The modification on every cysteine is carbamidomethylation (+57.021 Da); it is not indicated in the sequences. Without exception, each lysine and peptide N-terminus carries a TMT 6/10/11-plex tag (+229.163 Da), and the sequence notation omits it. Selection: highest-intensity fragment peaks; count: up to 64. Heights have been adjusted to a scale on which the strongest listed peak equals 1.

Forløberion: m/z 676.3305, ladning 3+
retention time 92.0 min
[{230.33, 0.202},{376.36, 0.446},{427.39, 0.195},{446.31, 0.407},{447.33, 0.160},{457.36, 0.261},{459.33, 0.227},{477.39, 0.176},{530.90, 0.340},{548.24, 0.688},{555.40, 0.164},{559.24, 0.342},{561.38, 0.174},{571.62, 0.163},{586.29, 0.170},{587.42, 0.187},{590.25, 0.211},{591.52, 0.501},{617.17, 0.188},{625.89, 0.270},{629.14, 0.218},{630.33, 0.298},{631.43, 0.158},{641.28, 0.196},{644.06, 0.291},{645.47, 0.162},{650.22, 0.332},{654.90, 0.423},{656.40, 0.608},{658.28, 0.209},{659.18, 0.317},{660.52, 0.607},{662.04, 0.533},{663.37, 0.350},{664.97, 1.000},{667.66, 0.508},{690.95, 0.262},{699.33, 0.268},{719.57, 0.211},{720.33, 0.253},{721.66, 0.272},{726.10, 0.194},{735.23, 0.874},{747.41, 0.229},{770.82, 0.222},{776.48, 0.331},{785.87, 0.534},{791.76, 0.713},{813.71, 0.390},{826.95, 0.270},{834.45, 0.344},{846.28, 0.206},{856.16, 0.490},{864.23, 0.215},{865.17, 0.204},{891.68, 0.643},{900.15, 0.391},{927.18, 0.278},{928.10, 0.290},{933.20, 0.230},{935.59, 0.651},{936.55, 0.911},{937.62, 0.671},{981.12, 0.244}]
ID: SDEYEQLSSEALEAAR - 90%
Matched intensity: 26% | Bonds covered: 7 of 15 | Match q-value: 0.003 | Neutral mass: 2025.970 Da | Residues whose order the peaks leave open: S1-E3, Y4-S8, S9-E10, E13-A14
Assignments: 446.31 is y4 | 447.33 is y4 isotope | 559.24 is y5 | 561.38 is b3 | 591.52 is b8 2+ | 625.89 is b9-H2O 2+ | 630.33 is y6 | 631.43 is y6 isotope | 699.33 is b10 2+ | 735.23 is b11 2+ | 791.76 is b12 2+ | 846.28 is y8 | 856.16 is y15 2+ or b13 2+ | 891.68 is b14 2+ | 927.18 is b15 2+

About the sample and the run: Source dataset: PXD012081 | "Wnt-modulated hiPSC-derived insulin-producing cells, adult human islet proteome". Biological source: Homo sapiens. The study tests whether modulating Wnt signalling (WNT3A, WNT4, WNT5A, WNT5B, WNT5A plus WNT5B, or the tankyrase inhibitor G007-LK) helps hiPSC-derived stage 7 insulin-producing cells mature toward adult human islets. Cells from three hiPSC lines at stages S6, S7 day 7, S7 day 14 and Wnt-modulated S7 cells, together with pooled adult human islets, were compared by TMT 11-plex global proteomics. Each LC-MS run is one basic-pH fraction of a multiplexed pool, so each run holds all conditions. Recorded for this sample: run type: fraction series; material: hiPSC-derived pancreatic endocrine cells and adult pancreatic islets (mixed in TMT pool); extract: basic pH reversed-phase peptide fraction. Cleaved with trypsin. The spectra come from Orbitrap Fusion, and fragmentation was by CID. MS2 resolution: low (0.5 m/z tolerance).